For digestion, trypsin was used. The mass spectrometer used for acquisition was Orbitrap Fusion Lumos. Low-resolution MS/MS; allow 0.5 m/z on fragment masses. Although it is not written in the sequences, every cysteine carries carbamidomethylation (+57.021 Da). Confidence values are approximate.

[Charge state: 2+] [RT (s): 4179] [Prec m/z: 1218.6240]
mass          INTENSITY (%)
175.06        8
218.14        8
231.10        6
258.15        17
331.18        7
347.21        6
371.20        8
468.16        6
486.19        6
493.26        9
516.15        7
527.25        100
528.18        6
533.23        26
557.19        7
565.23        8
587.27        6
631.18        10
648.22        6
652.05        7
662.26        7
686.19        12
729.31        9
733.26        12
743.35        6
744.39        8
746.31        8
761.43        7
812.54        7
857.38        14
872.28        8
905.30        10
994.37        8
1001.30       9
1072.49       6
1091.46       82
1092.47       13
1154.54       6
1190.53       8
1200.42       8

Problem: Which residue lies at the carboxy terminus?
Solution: Arginine (R).

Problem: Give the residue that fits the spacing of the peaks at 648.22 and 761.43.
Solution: Peak-to-peak difference 113.21; matches leucine or isoleucine (L/I), residue mass 113.08.

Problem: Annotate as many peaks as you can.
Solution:
175.06 y1
331.18 y3
527.25 y5
729.31 y7
994.37 y9
1091.46 y10
1190.53 y11
258.15 b3
371.20 b4
648.22 b6
761.43 b7
516.15 b5-H2O
631.18 b6-NH3
743.35 b7-H2O
744.39 b7-NH3
733.26 a7
857.38 y8 or b8-H2O
528.18 y5 iso1
1092.47 y10 iso1

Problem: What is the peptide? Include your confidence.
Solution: TGVLYNINGQWVPHQSDPVGVR, near certain